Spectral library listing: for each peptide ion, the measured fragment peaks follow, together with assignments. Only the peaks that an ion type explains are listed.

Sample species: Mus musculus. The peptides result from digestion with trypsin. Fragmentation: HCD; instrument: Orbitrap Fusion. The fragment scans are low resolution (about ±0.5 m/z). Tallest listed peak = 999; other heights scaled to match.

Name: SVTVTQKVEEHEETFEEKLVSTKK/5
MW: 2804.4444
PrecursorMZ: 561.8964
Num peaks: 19
129.14 416 y(1)-H2O
147.10 120 y(1)
159.09 999 a(2)
187.09 195 b(2)
338.29 31 y(6) 2+
358.23 33 y(3)-H2O
376.28 35 y(3)
402.25 47 y(7) 2+
463.27 93 y(4)
558.35 99 prec-H2O 5+
675.45 145 y(6)
730.85 97 y(18) 3+
784.60 84 y(13) 2+
807.39 526 y(20) 3+
825.51 66 b(8)-H2O
844.58 88 b(22) 3+ or y(14)-NH3 2+
917.75 53 y(15) 2+
1031.86 97 y(17) 2+
1095.80 65 y(18) 2+
P(correct): 99%

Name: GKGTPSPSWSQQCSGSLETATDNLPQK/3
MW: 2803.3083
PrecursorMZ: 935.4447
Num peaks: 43
129.15 120 y(1)-H2O
147.11 72 y(1)
159.10 93 W immonium
186.14 110 b(2)
226.16 160 b(3)-NH3
257.14 60 y(2)-H2O
326.19 69 b(4)-H2O
344.14 195 b(4)
354.26 59 y(3)-H2O
372.27 999 y(3)
373.24 159 y(3) M+1
485.36 164 y(4)
510.32 95 b(6)-H2O
528.32 157 b(6)
529.26 59 b(6) M+1
557.34 67 b(11) 2+
599.36 204 y(5)
600.36 66 y(5) M+1
621.56 54 b(12) 2+
714.41 219 y(6)
779.62 229 b(16)-H2O 2+
788.60 128 b(16) 2+
815.47 451 y(7)
816.46 185 y(7) M+1
836.15 180 b(17)-H2O 2+
886.49 431 y(8)
887.51 216 y(8) M+1
898.43 160 b(9)
900.68 166 b(18)-H2O 2+
909.67 165 b(18) 2+
987.54 611 y(9)
988.59 324 y(9) M+1
1098.60 126 y(10)-H2O
1113.57 147 b(11)
1114.54 84 b(11) M+1
1116.59 533 y(10)
1117.57 289 y(10) M+1
1139.20 98 y(21) 2+
1229.65 142 y(11)
1230.76 118 y(11) M+1
1316.70 67 y(12)
1373.69 93 y(13)
1374.70 69 y(13) M+1
P(correct): 99%

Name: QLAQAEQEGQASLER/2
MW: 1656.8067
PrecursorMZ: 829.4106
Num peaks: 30
175.14 246 y(1)
214.18 370 a(2)
224.14 96 b(2)-H2O
242.13 211 b(2)
295.19 116 b(3)-H2O
296.17 215 b(3)-NH3
304.17 145 y(2)
313.20 369 b(3)
417.25 101 y(3)
423.22 96 b(4)-H2O
424.24 293 b(4)-NH3
441.21 120 b(4)
495.28 224 b(5)-NH3
504.32 246 y(4)
575.34 232 y(5)
624.31 113 b(6)-NH3
685.47 195 y(6)-H2O
760.42 554 y(7)
820.29 999 prec-H2O 2+
889.34 426 y(8)
1000.44 184 y(9)-NH3
1017.51 459 y(9)
1018.55 199 y(9) M+1
1146.46 579 y(10)
1147.50 361 y(10) M+1
1217.61 525 y(11)
1218.54 324 y(11) M+1
1345.68 184 y(12)
1416.72 282 y(13)
1417.70 194 y(13) M+1
P(correct): 99%